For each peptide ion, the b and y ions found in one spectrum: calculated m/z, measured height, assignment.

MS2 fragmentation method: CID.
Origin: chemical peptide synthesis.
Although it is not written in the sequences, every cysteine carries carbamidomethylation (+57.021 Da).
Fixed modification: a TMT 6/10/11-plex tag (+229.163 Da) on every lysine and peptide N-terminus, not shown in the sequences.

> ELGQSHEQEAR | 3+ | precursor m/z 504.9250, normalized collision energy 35
175.119 6 y1
246.156 52 y2
359.213 6 b1
375.199 6 y3
385.183 21 y6++
428.699 10 y7++
441.238 13 b6++
472.297 10 b2
492.728 15 y8++
521.239 3 y9++
529.318 12 b3
569.788 18 b8++
577.781 8 y10++
632.300 50 y5
634.309 100 b9++
657.377 28 b4
669.828 13 b10++
744.409 30 b5
769.359 10 y6
856.391 6 y7
881.468 3 b6
1010.510 2 b7

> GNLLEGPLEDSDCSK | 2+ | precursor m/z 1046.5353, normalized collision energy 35
376.276 9 y1
401.235 16 b2
463.308 5 y2
514.319 31 b3
623.338 60 y3
627.403 37 b4
668.816 1 y10++
738.365 7 y4
756.445 89 b5
813.467 24 b6
825.397 71 y5
910.520 2 b7
940.424 23 y6
1023.604 14 b8
1069.467 9 y7
1152.646 17 b9
1182.551 4 y8
1267.673 56 b10
1279.604 28 y9
1336.625 100 y10
1354.705 3 b11
1465.668 28 y11
1469.732 47 b12
1578.752 14 y12
1629.763 3 b13
1691.836 4 y13
1716.795 3 b14
1805.879 1 y14

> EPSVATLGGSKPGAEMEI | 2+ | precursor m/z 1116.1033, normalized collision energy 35
359.213 30 b1
456.266 5 b2
543.298 10 b3
595.818 2 y9++
624.329 4 y10++
642.366 21 b4
713.403 25 b5
743.438 25 b11++
746.339 52 y7
791.964 3 b12++
814.451 21 b6
820.475 12 b13++
844.958 2 y15++
855.993 28 b14++
920.514 63 b15++
927.535 26 b7
937.001 17 y17++
984.556 13 b8
986.035 30 b16++
1041.578 13 b9
1050.556 100 b17++
1103.597 7 y8
1128.610 15 b10
1190.629 8 y9
1247.650 15 y10
1304.672 48 y11
1417.756 17 y12
1485.868 52 b11
1518.803 19 y13
1589.841 20 y14
1688.909 3 y15
1775.941 1 y16
1872.994 35 y17

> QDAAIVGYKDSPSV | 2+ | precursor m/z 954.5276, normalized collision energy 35
358.229 4 b1
473.256 18 b2
544.293 8 b3
615.330 15 b4
702.916 8 b9++
718.403 1 y12++
728.414 18 b5
760.430 100 b10++
803.946 14 b11++
827.482 17 b6
852.472 13 b12++
861.488 15 y6
884.504 9 b7
895.988 12 b13++
1024.551 4 y7
1047.567 8 b8
1081.573 19 y8
1180.641 16 y9
1293.725 6 y10
1364.762 4 y11
1435.799 13 y12
1519.852 1 b10
1550.826 5 y13